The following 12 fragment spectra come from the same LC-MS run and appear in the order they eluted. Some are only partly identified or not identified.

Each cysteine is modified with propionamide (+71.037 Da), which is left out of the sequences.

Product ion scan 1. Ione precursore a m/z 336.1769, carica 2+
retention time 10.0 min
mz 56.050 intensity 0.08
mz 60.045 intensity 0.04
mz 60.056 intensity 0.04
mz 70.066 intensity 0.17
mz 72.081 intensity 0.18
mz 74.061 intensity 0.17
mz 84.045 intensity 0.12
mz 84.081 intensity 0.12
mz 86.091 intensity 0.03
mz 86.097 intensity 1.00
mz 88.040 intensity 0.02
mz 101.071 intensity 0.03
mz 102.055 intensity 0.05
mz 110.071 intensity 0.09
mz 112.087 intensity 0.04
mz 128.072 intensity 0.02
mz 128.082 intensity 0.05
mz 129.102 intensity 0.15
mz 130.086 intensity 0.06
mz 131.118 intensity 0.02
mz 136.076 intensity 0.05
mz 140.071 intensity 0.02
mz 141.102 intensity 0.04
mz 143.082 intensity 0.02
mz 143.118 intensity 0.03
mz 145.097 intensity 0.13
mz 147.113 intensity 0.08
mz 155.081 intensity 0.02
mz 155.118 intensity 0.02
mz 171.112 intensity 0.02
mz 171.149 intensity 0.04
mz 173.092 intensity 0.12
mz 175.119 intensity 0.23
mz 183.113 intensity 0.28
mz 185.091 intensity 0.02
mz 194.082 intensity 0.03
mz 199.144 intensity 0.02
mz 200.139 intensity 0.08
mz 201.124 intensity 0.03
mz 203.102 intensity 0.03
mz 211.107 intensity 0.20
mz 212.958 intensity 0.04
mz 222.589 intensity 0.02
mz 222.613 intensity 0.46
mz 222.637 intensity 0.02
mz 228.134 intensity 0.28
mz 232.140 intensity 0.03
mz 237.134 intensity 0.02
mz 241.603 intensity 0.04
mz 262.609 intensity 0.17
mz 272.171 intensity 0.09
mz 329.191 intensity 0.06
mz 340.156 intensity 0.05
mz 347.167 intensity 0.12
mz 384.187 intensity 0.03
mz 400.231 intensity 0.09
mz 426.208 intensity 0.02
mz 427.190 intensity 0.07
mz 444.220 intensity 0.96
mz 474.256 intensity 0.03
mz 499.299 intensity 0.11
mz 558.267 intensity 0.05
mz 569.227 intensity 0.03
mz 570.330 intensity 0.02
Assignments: {"175.119": "y1 +R", "272.171": "y2 +P", "329.191": "y3 +G", "444.220": "y4 +D", "222.613": "y4++", "228.134": "b3 +VGA", "426.208": "y4-H2O", "427.190": "y4-NH3", "129.102": "a2", "200.139": "a3", "155.081": "int GP", "70.066": "immonium P", "72.081": "immonium V", "88.040": "immonium D", "112.087": "immonium R-NH3"}
Best match: VGADGPR
Confidence: 0.75
Alternative assignments: n/a

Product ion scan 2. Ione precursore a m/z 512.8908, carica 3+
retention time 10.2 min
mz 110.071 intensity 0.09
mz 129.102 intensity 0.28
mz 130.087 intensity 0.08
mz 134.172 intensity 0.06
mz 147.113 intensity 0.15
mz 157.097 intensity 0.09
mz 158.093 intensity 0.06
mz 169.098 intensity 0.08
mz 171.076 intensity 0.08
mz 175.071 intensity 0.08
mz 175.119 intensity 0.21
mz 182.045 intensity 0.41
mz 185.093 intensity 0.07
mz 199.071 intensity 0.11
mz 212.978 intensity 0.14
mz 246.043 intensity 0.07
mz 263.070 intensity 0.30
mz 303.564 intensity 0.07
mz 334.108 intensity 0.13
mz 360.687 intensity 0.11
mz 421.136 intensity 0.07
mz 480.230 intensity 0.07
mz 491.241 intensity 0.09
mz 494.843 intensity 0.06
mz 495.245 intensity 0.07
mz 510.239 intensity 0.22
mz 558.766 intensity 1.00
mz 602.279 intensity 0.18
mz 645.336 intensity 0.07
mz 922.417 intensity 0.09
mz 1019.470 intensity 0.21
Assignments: {"175.119": "y1 +R", "360.687": "y6++", "922.417": "y8 +SD", "1019.470": "y9 +P", "510.239": "y9++", "558.766": "y10++ +P", "602.279": "y11++ +S", "263.070": "b2 +DM[+15.9949]", "334.108": "b3 +A", "421.136": "b4 +S", "158.093": "y1-NH3", "199.071": "b2-CH4SO", "157.097": "int SP-CO", "185.093": "int SP"}
Best match: DM[+15.9949]ASPPSDSNESKR
Confidence: 0.99
Alternative assignments: n/a
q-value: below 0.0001
Residues whose order the peaks leave open: D1-M2, S7-D8, S9-K13

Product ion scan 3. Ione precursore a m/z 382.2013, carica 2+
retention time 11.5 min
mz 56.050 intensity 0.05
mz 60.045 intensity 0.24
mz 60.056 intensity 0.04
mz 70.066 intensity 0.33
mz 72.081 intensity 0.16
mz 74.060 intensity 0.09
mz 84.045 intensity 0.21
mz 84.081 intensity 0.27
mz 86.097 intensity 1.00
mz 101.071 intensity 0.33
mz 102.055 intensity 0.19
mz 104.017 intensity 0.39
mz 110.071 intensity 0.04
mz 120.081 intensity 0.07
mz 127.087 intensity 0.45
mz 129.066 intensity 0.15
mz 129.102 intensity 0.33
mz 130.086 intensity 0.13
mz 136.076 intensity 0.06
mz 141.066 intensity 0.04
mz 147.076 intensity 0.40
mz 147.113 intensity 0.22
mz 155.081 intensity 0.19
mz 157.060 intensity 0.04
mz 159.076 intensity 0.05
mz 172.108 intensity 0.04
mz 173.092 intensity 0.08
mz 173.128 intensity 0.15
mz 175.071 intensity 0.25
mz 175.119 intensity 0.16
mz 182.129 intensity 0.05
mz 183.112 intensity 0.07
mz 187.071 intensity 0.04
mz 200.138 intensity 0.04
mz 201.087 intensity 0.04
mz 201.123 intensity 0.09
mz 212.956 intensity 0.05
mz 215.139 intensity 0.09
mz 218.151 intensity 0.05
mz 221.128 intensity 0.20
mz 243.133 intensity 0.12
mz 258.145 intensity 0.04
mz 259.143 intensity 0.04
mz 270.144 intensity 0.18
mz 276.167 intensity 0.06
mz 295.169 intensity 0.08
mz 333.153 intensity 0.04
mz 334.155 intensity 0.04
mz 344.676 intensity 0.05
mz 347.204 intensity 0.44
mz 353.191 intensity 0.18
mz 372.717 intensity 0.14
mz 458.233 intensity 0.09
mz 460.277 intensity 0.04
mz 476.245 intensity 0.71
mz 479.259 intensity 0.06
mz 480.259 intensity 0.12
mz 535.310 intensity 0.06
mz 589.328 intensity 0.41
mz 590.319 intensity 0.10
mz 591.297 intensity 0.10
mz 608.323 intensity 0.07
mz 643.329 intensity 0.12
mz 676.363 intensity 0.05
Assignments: {"175.119": "y1 +R", "276.167": "y2 +T", "347.204": "y3 +A", "476.245": "y4 +E", "589.328": "y5 +L", "295.169": "y5++", "676.363": "y6 +S", "175.071": "b2 +SS", "259.143": "y2-NH3", "458.233": "y4-H2O", "157.060": "b2-H2O", "270.144": "b3-H2O", "60.045": "a1", "147.076": "a2", "155.081": "int AT-H2O", "173.092": "int AT", "173.128": "int SL-CO", "183.112": "int SL-H2O", "201.087": "int EA", "201.123": "int SL", "215.139": "int LE-CO", "243.133": "int LE", "74.060": "immonium T", "84.045": "immonium E-H2O", "86.097": "immonium L/I", "102.055": "immonium E"}
Best match: SSLEATR
Confidence: 0.99
Alternative assignments: n/a
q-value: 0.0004
Residues whose order the peaks leave open: none

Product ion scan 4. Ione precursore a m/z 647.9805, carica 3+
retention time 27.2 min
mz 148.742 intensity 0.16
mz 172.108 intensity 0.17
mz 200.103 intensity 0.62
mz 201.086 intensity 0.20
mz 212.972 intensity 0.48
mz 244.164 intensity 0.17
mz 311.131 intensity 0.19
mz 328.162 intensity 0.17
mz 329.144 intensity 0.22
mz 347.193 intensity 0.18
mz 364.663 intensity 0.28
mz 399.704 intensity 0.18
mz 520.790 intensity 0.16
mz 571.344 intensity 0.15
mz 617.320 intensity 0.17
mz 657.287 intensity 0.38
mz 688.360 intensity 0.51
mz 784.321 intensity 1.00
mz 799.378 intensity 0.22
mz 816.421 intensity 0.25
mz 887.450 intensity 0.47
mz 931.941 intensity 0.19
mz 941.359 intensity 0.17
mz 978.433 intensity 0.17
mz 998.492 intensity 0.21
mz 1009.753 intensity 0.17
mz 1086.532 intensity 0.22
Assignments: {"347.193": "y3 +AEK", "617.320": "y6 +QAA", "688.360": "y7 +A", "816.421": "y8 +Q", "887.450": "y9 +A", "200.103": "b2 +QA", "657.287": "b6", "399.704": "y8-H2O++", "998.492": "y10-NH3", "172.108": "a2", "201.086": "int AE", "328.162": "int QAQ", "329.144": "int EQA"}
Best match: QAAEEQAQAQAQAQAAAEK
Confidence: 0.90
Alternative assignments: n/a
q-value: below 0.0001
Residues whose order the peaks leave open: Q1-A2, A3-Q6, A7-Q10, Q14-A16, A17-K19

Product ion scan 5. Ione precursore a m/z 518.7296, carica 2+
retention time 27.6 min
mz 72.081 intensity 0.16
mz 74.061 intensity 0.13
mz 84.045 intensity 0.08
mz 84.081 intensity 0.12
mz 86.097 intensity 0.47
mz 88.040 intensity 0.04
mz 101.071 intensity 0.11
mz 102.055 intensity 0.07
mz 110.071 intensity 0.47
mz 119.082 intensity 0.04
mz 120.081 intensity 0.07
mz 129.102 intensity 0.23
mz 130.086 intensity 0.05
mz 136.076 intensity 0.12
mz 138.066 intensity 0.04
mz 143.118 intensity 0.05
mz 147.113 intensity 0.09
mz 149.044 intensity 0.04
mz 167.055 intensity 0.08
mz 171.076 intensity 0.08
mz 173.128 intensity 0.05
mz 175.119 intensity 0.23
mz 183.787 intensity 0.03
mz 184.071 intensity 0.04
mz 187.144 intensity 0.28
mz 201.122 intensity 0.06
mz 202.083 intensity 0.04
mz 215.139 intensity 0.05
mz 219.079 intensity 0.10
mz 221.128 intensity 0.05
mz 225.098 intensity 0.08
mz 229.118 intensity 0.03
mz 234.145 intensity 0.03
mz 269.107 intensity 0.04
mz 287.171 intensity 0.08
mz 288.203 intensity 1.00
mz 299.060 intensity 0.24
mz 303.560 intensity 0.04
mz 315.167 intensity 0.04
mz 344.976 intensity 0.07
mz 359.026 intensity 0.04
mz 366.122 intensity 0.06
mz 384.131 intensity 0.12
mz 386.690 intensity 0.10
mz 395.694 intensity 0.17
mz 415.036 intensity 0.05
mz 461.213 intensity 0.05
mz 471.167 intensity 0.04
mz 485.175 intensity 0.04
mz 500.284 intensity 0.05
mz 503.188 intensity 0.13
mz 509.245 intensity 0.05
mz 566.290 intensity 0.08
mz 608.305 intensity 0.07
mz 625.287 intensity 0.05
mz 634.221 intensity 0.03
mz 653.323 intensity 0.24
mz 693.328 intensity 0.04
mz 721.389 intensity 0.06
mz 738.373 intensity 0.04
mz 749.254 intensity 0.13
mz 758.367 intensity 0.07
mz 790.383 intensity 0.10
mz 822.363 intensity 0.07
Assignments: {"175.119": "y1 +R", "288.203": "y2 +I", "566.290": "y4 +YD", "653.323": "y5 +S", "790.383": "y6 +H", "395.694": "y6++", "461.213": "y7++ +M", "384.131": "b3 +DMH", "471.167": "b4 +S", "634.221": "b5 +Y", "749.254": "b6 +D", "386.690": "y6-H2O++", "366.122": "b3-H2O", "88.040": "a1", "219.079": "a2", "201.122": "int DI-CO", "225.098": "int HS", "229.118": "int DI", "269.107": "int MH", "503.188": "int HSYD", "86.097": "immonium L/I", "110.071": "immonium H", "136.076": "immonium Y"}
Best match: DMHSYDIR
Confidence: 0.99
Alternative assignments: n/a
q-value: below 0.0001
Residues whose order the peaks leave open: none

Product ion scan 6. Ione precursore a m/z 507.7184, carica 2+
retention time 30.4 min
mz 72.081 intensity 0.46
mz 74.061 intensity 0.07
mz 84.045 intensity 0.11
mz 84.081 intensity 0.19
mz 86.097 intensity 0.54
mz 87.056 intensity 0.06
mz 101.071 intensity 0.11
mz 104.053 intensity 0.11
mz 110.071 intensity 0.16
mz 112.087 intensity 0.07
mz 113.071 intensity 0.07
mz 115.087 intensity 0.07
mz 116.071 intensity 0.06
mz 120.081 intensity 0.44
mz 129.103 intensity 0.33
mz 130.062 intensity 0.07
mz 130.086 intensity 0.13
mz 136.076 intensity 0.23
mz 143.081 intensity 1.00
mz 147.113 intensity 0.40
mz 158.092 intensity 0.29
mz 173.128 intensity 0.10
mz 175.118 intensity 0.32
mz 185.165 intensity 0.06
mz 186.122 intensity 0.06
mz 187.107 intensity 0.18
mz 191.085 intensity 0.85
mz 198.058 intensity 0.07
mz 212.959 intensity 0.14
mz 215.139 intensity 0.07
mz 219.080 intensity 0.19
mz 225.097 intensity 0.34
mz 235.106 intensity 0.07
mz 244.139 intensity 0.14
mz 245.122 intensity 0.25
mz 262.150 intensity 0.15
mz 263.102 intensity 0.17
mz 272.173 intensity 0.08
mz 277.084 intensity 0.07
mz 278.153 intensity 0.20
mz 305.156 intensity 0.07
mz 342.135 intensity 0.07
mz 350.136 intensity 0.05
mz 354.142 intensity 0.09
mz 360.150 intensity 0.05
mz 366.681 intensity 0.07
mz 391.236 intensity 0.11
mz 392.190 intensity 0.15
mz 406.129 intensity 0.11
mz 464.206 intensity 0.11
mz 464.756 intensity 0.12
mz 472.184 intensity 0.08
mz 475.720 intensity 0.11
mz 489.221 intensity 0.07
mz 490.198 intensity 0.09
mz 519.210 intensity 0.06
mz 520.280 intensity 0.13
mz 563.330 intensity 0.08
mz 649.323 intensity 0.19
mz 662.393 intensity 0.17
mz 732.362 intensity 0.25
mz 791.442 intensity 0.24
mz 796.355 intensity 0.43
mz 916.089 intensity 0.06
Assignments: {"147.113": "y1 +K", "278.153": "y2 +M", "391.236": "y3 +I", "520.280": "y4 +E", "649.323": "y5 +E", "796.355": "y6 +M[+15.9949]", "464.206": "y7++ +M", "219.080": "b2 +SM", "129.103": "y1-H2O", "130.086": "y1-NH3", "732.362": "y6-CH4SO", "191.085": "a2", "475.720": "prec-CH4SO++", "406.129": "int M[+15.9949]EE", "519.210": "int M[+15.9949]EEI", "84.045": "immonium E-H2O", "84.081": "immonium K-NH3", "86.097": "immonium L/I", "104.053": "immonium M"}
Best match: SMM[+15.9949]EEIMK
Confidence: 0.99
Alternative assignments: n/a
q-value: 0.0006
Residues whose order the peaks leave open: none

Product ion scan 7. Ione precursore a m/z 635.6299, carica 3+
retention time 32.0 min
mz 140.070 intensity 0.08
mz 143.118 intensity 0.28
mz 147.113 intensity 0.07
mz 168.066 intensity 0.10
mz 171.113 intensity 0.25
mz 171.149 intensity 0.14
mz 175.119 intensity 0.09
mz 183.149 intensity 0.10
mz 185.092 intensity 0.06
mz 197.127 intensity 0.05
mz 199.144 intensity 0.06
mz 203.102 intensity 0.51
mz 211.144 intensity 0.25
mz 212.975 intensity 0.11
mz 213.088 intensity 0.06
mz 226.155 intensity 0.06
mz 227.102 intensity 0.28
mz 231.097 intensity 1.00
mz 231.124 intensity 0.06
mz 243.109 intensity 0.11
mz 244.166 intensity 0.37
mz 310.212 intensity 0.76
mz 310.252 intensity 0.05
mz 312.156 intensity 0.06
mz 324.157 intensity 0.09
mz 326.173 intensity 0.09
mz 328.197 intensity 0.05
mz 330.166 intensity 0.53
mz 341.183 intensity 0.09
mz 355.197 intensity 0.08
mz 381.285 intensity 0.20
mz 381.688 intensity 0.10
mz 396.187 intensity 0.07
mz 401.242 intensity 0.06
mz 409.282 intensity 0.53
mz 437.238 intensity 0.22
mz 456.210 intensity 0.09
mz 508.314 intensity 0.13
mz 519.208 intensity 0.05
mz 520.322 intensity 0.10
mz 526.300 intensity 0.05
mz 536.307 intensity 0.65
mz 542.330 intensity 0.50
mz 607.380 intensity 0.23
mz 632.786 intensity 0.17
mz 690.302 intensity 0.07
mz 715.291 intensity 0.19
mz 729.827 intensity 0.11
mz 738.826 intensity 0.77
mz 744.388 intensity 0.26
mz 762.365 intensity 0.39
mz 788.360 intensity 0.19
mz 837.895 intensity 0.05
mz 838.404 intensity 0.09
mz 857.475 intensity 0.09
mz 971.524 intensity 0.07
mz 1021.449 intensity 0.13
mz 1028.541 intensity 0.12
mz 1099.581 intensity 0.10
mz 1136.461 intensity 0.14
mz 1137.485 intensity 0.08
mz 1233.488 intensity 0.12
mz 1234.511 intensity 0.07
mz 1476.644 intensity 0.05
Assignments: {"147.113": "y1 +K", "244.166": "y2 +P", "762.365": "y6", "381.688": "y6++", "1021.449": "y9 +GSD", "1136.461": "y10 +D", "632.786": "y11++ +K", "690.302": "y12++ +D", "1476.644": "y13 +P", "738.826": "y13++", "788.360": "y14++ +V", "837.895": "y15++ +V", "231.097": "b2 +TE", "330.166": "b3 +V", "226.155": "y2-H2O", "355.197": "y3-H2O", "324.157": "y5-H2O++", "729.827": "y13-H2O++", "213.088": "b2-H2O", "312.156": "b3-H2O", "203.102": "a2", "171.149": "int VV-CO", "197.127": "int VP", "199.144": "int VV", "227.102": "int EP", "341.183": "int PDK", "456.210": "int PDKD", "519.208": "int PYEE", "838.404": "y15++ iso1"}
Best match: TEVVPDKDGSDPYEEPK
Confidence: 0.99
Alternative assignments: n/a
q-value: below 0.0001
Residues whose order the peaks leave open: T1-E2, G9-D11, P12-E15

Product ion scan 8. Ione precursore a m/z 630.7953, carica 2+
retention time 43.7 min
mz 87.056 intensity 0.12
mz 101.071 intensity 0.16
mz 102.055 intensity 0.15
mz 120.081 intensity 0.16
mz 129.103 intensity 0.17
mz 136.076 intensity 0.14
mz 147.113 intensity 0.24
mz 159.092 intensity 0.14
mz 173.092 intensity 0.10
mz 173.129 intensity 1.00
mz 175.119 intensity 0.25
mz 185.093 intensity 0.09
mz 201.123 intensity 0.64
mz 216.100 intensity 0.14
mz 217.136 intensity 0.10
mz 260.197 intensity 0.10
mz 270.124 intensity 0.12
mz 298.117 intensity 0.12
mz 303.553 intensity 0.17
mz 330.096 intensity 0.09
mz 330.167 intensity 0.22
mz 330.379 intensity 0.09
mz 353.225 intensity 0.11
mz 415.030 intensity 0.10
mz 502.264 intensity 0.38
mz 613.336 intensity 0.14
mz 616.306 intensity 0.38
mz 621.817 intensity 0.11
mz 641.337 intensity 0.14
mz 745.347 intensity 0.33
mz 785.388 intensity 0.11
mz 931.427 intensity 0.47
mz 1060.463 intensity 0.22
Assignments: {"175.119": "y1 +R", "502.264": "y4 +PTE", "616.306": "y5 +N", "745.347": "y6 +E", "931.427": "y7 +W", "1060.463": "y8 +E", "201.123": "b2 +SL", "330.167": "b3 +E", "173.129": "a2", "87.056": "immonium N", "102.055": "immonium E", "159.092": "immonium W"}
Best match: SLEWENPTER
Confidence: 0.99
Alternative assignments: n/a
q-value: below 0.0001
Residues whose order the peaks leave open: S1-L2, P7-E9

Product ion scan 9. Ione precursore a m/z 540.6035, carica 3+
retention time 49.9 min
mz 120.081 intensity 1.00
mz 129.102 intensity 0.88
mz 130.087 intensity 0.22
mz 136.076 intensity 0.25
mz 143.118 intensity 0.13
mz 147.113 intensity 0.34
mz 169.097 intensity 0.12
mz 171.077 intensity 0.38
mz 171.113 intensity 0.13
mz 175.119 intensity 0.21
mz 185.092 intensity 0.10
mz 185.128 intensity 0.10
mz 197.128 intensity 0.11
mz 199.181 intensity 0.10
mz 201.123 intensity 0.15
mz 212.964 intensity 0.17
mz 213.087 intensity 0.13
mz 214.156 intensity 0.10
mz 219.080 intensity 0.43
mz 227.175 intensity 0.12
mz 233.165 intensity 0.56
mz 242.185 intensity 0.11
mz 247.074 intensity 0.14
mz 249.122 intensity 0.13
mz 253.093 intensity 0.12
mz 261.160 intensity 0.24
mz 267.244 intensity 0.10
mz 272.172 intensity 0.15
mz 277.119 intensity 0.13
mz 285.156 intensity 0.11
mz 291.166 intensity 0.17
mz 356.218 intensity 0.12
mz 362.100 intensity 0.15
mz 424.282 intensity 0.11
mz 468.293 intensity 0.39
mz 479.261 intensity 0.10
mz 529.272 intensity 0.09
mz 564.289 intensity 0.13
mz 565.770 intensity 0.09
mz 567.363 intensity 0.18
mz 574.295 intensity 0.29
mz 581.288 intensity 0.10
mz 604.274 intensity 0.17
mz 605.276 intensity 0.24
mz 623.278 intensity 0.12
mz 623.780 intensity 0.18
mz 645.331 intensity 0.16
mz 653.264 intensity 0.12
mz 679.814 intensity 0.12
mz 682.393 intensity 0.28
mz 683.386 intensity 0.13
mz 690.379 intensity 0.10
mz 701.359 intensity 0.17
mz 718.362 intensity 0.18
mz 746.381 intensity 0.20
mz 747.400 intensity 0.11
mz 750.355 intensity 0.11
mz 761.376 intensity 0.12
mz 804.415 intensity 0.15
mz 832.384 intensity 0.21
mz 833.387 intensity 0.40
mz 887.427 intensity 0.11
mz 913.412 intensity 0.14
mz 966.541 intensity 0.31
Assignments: {"175.119": "y1 +R", "574.295": "y6", "645.331": "y7 +A", "746.381": "b6", "581.288": "b5-H2O", "214.156": "a2", "120.081": "immonium F"}
Best match: QLVEEFQTAGGVGER
Confidence: 0.90
Alternative assignments: n/a
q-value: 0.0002
Residues whose order the peaks leave open: Q1-F6, Q7-T8, G10-E14
Looks chimeric with: IGGGIDVPVPR (2+, m/z 540.31): b2 171.113, y2 272.172, b4 285.156, y4 468.293, y5 567.363, y6 682.393, y10 966.541

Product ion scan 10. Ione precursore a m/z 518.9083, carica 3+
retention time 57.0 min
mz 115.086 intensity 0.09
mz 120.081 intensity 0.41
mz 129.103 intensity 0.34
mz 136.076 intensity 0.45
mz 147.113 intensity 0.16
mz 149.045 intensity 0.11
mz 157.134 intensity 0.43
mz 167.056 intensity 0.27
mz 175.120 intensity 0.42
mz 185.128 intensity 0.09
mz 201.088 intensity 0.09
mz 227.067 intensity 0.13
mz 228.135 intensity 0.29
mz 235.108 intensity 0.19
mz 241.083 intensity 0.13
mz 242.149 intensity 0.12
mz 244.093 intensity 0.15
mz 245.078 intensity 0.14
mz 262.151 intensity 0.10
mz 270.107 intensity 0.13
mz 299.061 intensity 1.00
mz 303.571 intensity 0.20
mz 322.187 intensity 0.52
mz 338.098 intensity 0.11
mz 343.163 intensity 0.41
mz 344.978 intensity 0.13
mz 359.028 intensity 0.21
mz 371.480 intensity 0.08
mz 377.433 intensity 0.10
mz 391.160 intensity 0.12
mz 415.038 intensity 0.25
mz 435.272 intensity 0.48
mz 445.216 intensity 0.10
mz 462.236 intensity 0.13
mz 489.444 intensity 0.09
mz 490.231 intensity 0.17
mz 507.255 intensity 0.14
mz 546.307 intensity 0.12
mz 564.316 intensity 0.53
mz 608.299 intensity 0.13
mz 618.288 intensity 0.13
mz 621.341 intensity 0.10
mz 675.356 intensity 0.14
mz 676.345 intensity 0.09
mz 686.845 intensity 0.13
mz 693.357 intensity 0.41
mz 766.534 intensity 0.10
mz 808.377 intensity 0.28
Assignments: {"175.120": "y1 +R", "322.187": "y2 +F", "435.272": "y3 +L", "564.316": "y4 +E", "693.357": "y5 +E", "808.377": "y6 +D", "228.135": "b2 +VQ", "343.163": "b3 +D", "490.231": "b4 +F", "618.288": "b5 +Q", "546.307": "y4-H2O", "462.236": "a4", "227.067": "int ED-H2O", "244.093": "int QD", "245.078": "int ED", "391.160": "int QDF", "120.081": "immonium F"}
Best match: VQDFQEDEELFR
Confidence: 0.99
Alternative assignments: n/a
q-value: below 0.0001
Residues whose order the peaks leave open: V1-Q2

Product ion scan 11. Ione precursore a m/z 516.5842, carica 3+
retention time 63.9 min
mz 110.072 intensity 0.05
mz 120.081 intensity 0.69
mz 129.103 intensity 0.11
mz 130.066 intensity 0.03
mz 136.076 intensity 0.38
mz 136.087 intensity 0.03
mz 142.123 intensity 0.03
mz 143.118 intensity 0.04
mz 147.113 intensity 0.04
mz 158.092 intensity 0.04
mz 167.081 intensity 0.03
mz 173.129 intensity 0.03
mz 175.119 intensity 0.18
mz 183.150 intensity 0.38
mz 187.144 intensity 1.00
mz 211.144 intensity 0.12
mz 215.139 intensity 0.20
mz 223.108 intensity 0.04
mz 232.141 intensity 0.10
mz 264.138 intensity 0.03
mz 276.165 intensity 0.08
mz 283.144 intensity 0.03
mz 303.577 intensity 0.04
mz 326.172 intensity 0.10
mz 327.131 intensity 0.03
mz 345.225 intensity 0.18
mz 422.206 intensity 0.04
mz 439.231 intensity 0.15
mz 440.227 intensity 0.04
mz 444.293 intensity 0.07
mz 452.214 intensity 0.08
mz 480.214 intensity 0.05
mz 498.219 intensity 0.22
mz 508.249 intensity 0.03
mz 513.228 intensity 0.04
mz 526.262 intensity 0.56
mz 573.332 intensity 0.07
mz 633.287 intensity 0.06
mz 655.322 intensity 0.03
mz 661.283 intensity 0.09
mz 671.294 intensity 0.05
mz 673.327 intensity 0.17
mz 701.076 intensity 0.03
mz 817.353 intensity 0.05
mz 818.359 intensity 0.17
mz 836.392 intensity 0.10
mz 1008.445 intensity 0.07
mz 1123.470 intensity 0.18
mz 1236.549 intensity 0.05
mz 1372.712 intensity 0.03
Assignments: {"175.119": "y1 +R", "276.165": "y2 +T", "439.231": "y3 +Y", "526.262": "y4 +S", "673.327": "y5 +F", "836.392": "y6 +Y", "1008.445": "y8 +GD", "1123.470": "y9 +D", "1236.549": "y10 +I", "215.139": "b2 +TI", "158.092": "y1-NH3", "422.206": "y3-NH3", "508.249": "y4-H2O", "655.322": "y5-H2O", "187.144": "a2", "183.150": "int IP-CO", "211.144": "int IP", "326.172": "int PID", "498.219": "int PIDGD", "661.283": "int PIDGDY", "120.081": "immonium F", "136.076": "immonium Y"}
Best match: TIPIDGDYFSYTR
Confidence: 0.99
Alternative assignments: n/a
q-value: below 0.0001
Residues whose order the peaks leave open: T1-I2, G6-D7

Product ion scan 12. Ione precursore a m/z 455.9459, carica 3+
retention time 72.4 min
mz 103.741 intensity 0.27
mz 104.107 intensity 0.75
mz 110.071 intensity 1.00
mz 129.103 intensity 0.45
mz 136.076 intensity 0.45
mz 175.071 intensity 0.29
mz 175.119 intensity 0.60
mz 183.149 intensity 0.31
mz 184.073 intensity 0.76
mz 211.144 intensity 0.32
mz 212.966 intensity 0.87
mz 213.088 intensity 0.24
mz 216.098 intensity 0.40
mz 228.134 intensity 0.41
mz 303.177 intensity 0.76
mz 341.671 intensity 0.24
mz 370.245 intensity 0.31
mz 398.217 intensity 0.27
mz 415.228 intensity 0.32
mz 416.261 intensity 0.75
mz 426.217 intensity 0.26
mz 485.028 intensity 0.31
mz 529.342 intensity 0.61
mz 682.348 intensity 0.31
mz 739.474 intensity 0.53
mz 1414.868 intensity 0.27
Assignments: {"175.119": "y1 +R", "303.177": "y3 +GA", "416.261": "y4 +L", "529.342": "y5 +L", "739.474": "y7 +PL", "370.245": "y7++", "228.134": "b3 +GGL"}
Best match: GGLLTNAPLLLGAR
Confidence: 0.90
Alternative assignments: n/a
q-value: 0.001
Residues whose order the peaks leave open: G1-L3, L4-A7, P8-L9, G12-A13

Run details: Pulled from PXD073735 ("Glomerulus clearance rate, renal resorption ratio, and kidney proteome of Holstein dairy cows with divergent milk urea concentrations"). The biological material was derived from Bos taurus. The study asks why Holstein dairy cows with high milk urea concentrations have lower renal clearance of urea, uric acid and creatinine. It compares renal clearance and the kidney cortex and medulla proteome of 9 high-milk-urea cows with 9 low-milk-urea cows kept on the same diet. The sample: strain: German Holstein; material: kidney cortex and medulla; medium: total mixed ration, 15% crude protein. Protease: trypsin. The experiment used Q Exactive HF as its mass spectrometer.